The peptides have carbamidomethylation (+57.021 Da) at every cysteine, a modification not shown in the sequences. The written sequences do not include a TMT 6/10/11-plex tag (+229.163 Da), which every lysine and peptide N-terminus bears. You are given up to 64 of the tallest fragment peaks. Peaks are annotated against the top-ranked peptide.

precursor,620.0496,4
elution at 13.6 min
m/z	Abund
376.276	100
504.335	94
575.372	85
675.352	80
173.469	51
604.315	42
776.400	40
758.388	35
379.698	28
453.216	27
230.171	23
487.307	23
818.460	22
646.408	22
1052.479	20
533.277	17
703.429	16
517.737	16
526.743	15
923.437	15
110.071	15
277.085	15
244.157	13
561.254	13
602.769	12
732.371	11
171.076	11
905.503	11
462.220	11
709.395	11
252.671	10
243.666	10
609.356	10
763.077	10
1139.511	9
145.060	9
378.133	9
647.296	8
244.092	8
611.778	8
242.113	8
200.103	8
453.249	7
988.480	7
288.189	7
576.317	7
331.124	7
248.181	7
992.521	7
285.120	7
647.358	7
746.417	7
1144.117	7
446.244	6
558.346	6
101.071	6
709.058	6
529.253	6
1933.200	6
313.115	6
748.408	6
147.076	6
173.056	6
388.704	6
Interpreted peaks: y1 at 376.276; y2 at 504.335; y3 at 575.372; b5 at 675.352; b4 at 604.315; b6 at 776.400; b6-H2O at 758.388; cleaved tag at 230.171; y2-NH3 at 487.307; y6 at 818.460; y4 at 646.408; b8 at 1052.479; b3 at 533.277; y5 at 703.429; b7 at 923.437; int. M[Oxidation]E at 277.085; y2-NH3^2+ at 244.157; y2^2+ at 252.671; b9 at 1139.511; int. N[Deamidated]G-CO at 145.060; int. TM[Oxidation]E at 378.133; int. N[Deamidated]GA at 244.092; int. AQ at 200.103; y7^2+ at 453.249; b8-CH4SO at 988.480; y3^2+ at 288.189; a4 at 576.317; int. SN[Deamidated]GA at 331.124; y8 at 992.521; a5 at 647.358; b2 at 446.244; y3-NH3 at 558.346; imm Q at 101.071; a6 at 748.408; int. N[Deamidated]G at 173.056
Suggested sequence: TDSAATM[Oxidation]ESTASSSSN[Deamidated]GAAQK (confidence 0.99)
Modifications: oxidation on M7 and deamidation on N16
Elemental formula: C92[13C]8H167N25[15N]2O43S
Calculated monoisotopic mass: 2476.1641 Da
Mass error: +2.1 ppm
Cleavages seen: 16 of 20
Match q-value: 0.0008
Protein: Deoxyuridine 5'-triphosphate nucleotidohydrolase (CTHT_0061030, G0SF72)
Residues: 27-47
Measured neutral mass: 2476.169 Da

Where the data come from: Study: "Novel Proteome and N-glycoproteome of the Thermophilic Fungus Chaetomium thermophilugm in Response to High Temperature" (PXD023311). Biological source: Thermochaetoides thermophila. The sample: strain: CGMCC 3.17990; material: mycelium; medium: CCM medium; time: 3 days growth; temperature: 30, 50 and 55 °C mixed in one TMT set; fraction: 1. Peptides were produced with trypsin as the protease. Instrument: Q Exactive Plus, HCD.